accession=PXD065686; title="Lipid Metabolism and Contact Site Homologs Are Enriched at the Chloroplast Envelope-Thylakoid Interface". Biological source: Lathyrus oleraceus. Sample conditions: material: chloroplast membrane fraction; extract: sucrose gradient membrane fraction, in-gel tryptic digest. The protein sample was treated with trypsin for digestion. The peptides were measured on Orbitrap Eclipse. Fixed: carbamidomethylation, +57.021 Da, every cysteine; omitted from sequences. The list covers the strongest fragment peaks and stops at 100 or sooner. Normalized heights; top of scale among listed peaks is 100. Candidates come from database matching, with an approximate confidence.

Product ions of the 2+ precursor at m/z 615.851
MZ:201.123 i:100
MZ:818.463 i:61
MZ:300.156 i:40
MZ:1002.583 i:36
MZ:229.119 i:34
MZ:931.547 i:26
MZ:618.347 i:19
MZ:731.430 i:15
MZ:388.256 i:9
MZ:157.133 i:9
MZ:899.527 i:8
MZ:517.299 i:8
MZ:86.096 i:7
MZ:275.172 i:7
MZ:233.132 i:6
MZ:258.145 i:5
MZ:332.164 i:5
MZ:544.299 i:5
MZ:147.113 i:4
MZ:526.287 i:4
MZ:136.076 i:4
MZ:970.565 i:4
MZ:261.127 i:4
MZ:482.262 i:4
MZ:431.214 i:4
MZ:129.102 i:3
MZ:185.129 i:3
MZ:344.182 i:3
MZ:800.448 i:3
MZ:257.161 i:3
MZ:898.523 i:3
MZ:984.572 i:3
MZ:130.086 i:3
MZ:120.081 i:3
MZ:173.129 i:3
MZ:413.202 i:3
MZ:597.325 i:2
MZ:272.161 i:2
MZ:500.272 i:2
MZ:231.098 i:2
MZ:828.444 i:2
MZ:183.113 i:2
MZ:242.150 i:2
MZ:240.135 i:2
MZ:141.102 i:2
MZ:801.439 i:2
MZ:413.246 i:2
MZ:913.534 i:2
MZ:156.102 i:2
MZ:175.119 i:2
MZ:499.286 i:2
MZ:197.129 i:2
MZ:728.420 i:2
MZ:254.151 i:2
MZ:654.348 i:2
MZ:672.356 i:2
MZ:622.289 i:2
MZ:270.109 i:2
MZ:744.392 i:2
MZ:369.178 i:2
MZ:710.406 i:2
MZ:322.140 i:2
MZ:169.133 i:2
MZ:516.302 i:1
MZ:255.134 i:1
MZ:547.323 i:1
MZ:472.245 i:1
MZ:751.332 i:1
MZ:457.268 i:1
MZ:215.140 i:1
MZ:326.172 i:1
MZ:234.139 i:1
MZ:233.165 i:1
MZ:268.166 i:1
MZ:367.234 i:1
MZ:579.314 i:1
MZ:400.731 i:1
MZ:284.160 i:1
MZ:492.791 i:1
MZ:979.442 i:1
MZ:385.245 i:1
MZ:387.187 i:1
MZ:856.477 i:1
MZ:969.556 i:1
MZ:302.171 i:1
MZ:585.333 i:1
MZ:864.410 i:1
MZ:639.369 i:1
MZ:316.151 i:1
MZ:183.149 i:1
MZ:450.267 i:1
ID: DIALSLTELQK
Assignment confidence: 99%
Modified residues: none
Calculated monoisotopic mass: 1229.6867 Da
Bond coverage: 9 of 10
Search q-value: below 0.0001
Protein's organism: Pisum sativum
Measured neutral mass: 1229.687 Da
Residues the ladder does not order: D1-I2
Annotation:
86.096	imm(L/I)
129.102	y1-H2O+
130.086	y1-NH3+
147.113	y1+
157.133	int IA-CO
185.129	int IA
197.129	int LT-H2O
201.123	a2+
215.140	int LT
229.119	b2+
231.098	int TE
242.150	int LQ
257.161	y2-H2O+
258.145	y2-NH3+
272.161	a3+
275.172	y2+
284.160	int SLT-H2O
300.156	b3+
302.171	int SLT
326.172	int LTE-H2O
344.182	int LTE
385.245	int IALS
388.256	y3+
400.731	y7-H2O++
431.214	int SLTE
457.268	y8-H2O++
472.245	int TELQ
482.262	b5-H2O+
492.791	y9-H2O++
499.286	y4-H2O+
500.272	b5+
517.299	y4+
618.347	y5+
731.430	y6+
800.448	y7-H2O+
801.439	y7-NH3+
818.463	y7+
913.534	y8-H2O+
931.547	y8+
984.572	y9-H2O+
1002.583	y9+